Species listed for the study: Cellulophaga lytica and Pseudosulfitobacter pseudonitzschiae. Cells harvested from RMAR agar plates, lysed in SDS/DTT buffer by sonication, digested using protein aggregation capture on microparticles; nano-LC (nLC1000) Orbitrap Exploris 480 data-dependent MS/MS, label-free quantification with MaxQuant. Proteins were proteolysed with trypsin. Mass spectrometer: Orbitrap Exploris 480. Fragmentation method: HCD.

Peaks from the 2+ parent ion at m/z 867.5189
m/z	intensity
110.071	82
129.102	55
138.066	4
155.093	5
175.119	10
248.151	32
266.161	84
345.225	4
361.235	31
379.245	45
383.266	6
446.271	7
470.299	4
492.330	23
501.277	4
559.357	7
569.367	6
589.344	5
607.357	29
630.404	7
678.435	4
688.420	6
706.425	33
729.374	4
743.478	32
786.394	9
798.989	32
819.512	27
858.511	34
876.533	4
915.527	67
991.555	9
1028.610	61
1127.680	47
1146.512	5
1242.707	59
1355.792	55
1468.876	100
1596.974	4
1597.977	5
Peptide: HKLLDVIGDLALTGIR (99%)
Modified residues: none; Calculated mass: 1733.0200 Da; Matched intensity: 90%; Bonds covered: 13 of 15; Protein: Multifunctional fusion protein (fabZ, F0RCQ3); Residues: 265-280
Fragment ions: H immonium = 110.071 | y1 = 175.119 | b2-H2O = 248.151 | b2 = 266.161 | y3 = 345.225 | b3-H2O = 361.235 | b3 = 379.245 | y4 = 446.271 | int(KLLD) = 470.299 | b4 = 492.330 | y5 = 559.357 | b5-H2O = 589.344 | b5 = 607.357 | a6 = 678.435 | b6-H2O = 688.420 | b6 = 706.425 | y7 = 743.478 | y15(2+) = 798.989 | b7 = 819.512 | y8 = 858.511 | b8 = 876.533 | y9 = 915.527 | b9 = 991.555 | y10 = 1028.610 | y11 = 1127.680 | y12 = 1242.707 | y13 = 1355.792 | y14 = 1468.876 | y15 = 1596.974 | y15 M+1 = 1597.977